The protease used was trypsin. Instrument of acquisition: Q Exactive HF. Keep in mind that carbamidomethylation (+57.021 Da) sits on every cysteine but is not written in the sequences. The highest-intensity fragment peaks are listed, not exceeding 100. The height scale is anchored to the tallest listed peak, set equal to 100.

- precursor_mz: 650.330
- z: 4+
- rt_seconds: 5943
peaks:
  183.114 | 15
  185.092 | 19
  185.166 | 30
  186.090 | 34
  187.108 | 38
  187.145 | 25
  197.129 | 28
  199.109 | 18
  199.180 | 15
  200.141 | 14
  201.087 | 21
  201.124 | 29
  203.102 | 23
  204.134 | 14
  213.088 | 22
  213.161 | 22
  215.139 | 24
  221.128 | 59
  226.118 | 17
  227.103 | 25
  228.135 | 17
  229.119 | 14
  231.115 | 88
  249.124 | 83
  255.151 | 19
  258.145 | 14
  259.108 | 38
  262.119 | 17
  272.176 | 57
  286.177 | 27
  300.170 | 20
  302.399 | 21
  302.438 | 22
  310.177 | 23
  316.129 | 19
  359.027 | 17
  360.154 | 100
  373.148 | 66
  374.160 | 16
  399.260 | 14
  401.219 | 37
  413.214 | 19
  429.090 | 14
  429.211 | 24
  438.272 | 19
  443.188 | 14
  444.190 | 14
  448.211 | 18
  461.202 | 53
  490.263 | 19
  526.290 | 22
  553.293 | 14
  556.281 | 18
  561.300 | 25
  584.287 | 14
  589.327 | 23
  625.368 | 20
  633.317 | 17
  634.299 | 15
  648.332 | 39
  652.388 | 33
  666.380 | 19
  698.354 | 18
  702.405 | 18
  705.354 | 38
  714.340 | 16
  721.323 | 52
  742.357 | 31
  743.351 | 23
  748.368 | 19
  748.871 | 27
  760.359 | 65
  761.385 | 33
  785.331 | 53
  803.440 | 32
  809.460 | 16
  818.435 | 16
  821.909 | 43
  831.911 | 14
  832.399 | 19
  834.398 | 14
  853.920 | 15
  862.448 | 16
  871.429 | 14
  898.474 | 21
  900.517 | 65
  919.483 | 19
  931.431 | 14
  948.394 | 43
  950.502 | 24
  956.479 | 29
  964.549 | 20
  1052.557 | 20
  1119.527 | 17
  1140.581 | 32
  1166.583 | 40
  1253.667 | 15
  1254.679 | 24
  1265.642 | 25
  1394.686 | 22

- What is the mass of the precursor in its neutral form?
  Result 2597.291 Da; calc: (m/z − 1.00728) × 4.

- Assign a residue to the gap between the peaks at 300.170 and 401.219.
  The residue matching the gap of 101.049 is threonine (T), residue mass 101.048.

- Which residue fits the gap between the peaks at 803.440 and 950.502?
  It works out to 147.062, which fits phenylalanine (F) (residue mass 147.068).

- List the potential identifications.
    WLTPFDPVFTEVDTFHLDKYK (confidence 99%)

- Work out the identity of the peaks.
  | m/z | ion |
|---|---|
| 360.154 | internal PFD |
| 760.359 | b6 |
| 272.176 | a2 |
| 461.202 | internal TPFD |
| 821.909 | y13²⁺ |
| 1166.583 | y9 |
| 401.219 | b3 |
| 803.440 | y6 |
| 742.357 | b6-H2O |
| 956.479 | b8 |
| 748.871 | y12²⁺+i |
| 1265.642 | y10 |
| 950.502 | y7 |
| 310.177 | y2 |
| 526.290 | y8²⁺ |
| 1394.686 | y11 |
| 300.170 | b2 |
| 438.272 | y3 |
| 666.380 | y5 |
| 748.368 | y12²⁺ |
| 862.448 | y14-H2O²⁺ |
| 871.429 | y14²⁺ |
| 553.293 | y4 |

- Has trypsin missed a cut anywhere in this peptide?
  The count is 1, after K19.